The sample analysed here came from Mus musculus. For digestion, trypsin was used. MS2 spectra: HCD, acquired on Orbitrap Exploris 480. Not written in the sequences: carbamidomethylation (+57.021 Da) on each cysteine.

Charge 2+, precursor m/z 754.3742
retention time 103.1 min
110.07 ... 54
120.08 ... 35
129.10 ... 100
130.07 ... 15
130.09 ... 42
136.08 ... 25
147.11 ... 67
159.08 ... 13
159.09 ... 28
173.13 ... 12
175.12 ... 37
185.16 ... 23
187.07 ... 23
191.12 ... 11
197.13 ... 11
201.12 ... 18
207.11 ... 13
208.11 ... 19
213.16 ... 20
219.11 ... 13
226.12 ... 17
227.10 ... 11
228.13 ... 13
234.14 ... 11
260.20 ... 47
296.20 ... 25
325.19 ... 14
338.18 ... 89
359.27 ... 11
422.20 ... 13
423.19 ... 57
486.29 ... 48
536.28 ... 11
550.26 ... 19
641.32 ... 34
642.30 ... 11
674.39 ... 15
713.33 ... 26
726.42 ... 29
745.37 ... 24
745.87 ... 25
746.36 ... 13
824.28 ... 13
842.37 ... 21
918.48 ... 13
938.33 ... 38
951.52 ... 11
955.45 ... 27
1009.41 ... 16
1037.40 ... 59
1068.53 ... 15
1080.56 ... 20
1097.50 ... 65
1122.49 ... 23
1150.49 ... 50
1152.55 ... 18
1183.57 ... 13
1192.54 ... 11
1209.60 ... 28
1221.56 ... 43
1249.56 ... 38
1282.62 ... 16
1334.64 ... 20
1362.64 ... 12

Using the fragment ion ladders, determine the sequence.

For precursor m/z 754.3742 and charge 2+: neutral mass 1506.734 Da.

y ladder, read from the C-terminal end, beginning with water plus a proton (19.018):
y1 175.12: +156.10 = R
y2 338.18: +163.06 = Y
y4 550.26: +212.08 = a gap that could be D + P
y5 713.33: +163.07 = Y
y6 842.37: +129.04 = E
y7 955.45: +113.08 = L/I
y8 1068.53: +113.08 = L/I
y9 1183.57: +115.04 = D
Beyond the last y ion, up to the whole peptide (MH+): 324.17 = a gap of unknown composition

b ions, from the N-terminus, starting at a proton (1.007):
b2 226.12: +225.11 = a gap that could be P + Q
b3 325.19: +99.07 = V

These steps get as far as <225.11>VDLLEY<212.08>YR, leaving the gaps open. Mass does not tell L from I, so L stands for either.

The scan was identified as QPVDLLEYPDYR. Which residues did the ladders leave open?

QP accounts for the 225.11 gap (calc. 225.111).
PD accounts for the 212.08 gap (calc. 212.080).
Total: 1506.735 Da calculated, 1506.734 Da from the precursor.

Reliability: secure, 99%
Peak labels:
immonium Y	136.08
y1	175.12
b2-H2O	208.11
b2	226.12
b3	325.19
y2	338.18
b4-H2O	422.20
b4-NH3	423.19
b5-NH3	536.28
y4	550.26
y5	713.33
prec-H2O^2	745.37
prec-H2O^2 13C	745.87
y6	842.37
y7	955.45
y8	1068.53
b10-H2O	1152.55
y9	1183.57
y10	1282.62
y11-NH3	1362.64